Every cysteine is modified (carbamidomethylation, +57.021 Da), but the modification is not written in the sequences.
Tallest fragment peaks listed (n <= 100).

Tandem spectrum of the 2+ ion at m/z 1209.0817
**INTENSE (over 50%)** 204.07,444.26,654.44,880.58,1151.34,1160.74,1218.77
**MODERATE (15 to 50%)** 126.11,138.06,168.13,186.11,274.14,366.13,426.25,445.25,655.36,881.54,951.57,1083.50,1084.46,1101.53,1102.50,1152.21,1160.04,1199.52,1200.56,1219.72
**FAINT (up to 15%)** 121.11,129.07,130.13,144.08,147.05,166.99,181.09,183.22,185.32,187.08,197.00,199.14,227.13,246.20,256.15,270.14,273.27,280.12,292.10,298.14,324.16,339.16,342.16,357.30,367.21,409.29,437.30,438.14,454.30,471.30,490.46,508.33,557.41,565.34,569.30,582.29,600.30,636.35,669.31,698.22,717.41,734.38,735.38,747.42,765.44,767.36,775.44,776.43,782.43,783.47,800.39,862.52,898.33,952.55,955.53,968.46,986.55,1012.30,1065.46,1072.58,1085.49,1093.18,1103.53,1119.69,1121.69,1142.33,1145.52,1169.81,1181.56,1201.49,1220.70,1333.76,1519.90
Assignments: 129.07 y1-H2O, 147.05 y1, 168.13 b2-H2O, 186.11 b2, 246.20 y2, 256.15 b3-NH3, 273.27 b3, 342.16 b4-H3PO4, 426.25 y4-H2O, 444.26 y4, 445.25 y4 13C, 471.30 b5-H3PO4, 557.41 y5, 569.30 b5, 600.30 b6-H3PO4, 636.35 y6-H2O, 654.44 y6, 655.36 y6 13C, 698.22 b6, 765.44 y7-H2O, 767.36 b7-H2O, 783.47 y7, 800.39 b8-H3PO4, 862.52 y8-H2O, 880.58 y8, 881.54 y8 13C, 898.33 b8, 951.57 y9, 952.55 y9 13C, 955.53 b9, 986.55 b10-H3PO4, 1084.46 b10, 1085.49 b10 13C, 1101.53 b11-H3PO4, 1102.50 b11-H3PO4 13C, 1121.69 y11, 1145.52 y22++, 1160.04 p-H3PO4++, 1199.52 b11, 1200.56 b11 13C, 1218.77 y12, 1219.72 y12 13C, 1333.76 y13, 1519.90 y15
Leading candidate: KGSS[+79.9663]EESLGEDPGLAPEPLPTVK [favoured]; alternatively KGS[+79.9663]SEESLGEDPGLAPEPLPTVK [outside chance]
Same sequence; the site is what is uncertain.
Source protein: Ankyrin-2 (ANK2, Q01484)
Protein's organism: Homo sapiens
Measured neutral mass: 2416.149 Da

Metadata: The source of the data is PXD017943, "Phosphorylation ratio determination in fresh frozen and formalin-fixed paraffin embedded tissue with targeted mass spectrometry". Derived from Homo sapiens. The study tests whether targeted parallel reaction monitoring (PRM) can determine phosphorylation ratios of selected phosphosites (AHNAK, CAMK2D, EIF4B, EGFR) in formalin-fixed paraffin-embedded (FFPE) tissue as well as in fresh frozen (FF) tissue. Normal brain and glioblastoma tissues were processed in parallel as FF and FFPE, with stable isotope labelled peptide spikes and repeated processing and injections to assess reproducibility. The sample: material: fresh frozen brain tissue; clinical group: normal brain. The peptides were measured on Orbitrap Fusion Lumos. MS2 resolution: low (0.5 m/z tolerance).